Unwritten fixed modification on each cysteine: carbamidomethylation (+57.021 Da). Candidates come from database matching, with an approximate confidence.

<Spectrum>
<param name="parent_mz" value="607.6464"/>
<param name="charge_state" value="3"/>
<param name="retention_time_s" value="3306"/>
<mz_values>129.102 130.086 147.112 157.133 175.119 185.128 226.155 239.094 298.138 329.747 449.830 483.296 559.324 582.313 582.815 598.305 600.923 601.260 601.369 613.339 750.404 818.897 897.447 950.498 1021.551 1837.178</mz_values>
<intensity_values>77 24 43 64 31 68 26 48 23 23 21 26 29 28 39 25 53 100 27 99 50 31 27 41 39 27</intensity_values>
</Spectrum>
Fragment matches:
  175.119 y(1)+ +R
  613.339 y(5)+
  750.404 y(6)+ +H
  950.498 y(8)+ +SI
  1021.551 y(9)+ +A
  582.313 y(11)++ +AA
  818.897 y(16)++
  185.128 b(2)+ +LA
  157.133 a(2)+
  582.815 y(11)++ isotope
Best match: LAAADSEAAASIHPNNIR
Confidence in the match: high
Other contenders: none
Theoretical neutral mass: 1819.9177 Da; Mass error: -0.2 ppm; Share of listed intensity explained: 45%; Bond coverage: 7 of 17; From protein: tRNA dimethylallyltransferase (miaA, A0ABN3ZA88); Position in protein: 146-163; Taxon: Bacillus atrophaeus; Observed mass: 1819.917 Da; Order not fixed by the main ion series: L1-A2, A3-E7, S11-I12, P14-I17

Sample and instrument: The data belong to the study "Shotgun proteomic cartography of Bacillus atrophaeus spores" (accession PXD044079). Species sampled: Bacillus atrophaeus ATCC 9372. Sample conditions: strain: ATCC 9372; material: spores; extract: SDS-PAGE single band, trypsin digest. Protease: trypsin. Note that the instrument was Q Exactive HF.